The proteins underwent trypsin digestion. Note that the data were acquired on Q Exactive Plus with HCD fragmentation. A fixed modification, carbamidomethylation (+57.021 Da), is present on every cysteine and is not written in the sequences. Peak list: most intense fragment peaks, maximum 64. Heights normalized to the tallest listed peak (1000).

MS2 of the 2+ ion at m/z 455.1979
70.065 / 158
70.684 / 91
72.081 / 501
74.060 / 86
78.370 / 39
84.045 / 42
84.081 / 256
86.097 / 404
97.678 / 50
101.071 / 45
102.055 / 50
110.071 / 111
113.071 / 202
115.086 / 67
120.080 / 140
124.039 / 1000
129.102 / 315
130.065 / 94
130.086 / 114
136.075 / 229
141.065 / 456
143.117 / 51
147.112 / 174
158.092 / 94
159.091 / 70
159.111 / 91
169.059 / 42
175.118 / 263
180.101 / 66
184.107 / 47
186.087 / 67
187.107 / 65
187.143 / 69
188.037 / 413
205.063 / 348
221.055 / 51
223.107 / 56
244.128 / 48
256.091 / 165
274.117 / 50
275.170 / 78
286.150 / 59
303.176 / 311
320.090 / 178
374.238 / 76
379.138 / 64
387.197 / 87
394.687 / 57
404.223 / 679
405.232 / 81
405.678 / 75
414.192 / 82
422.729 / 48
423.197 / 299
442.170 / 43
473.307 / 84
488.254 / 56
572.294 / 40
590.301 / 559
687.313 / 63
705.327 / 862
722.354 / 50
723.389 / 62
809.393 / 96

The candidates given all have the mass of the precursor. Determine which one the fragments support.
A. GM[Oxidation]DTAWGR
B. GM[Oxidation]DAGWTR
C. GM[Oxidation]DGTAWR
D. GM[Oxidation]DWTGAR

GM[Oxidation]DWTGAR, option D. Matches among the b and y ions: 5 for A, 5 for B, 5 for C and 7 for D.

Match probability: 99%
Annotated peaks:
74.060	Imm-T
141.065	b2-CH4SO
158.092	y1-NH3
159.091	Imm-W
175.118	y1
205.063	b2
256.091	b3-CH4SO
286.150	y3-NH3
303.176	y3
320.090	b3
387.197	y4-NH3
404.223	y4
423.197	precursor-CH4SO 2+
442.170	b4-CH4SO
572.294	y5-H2O
590.301	y5
687.313	y6-H2O
705.327	y6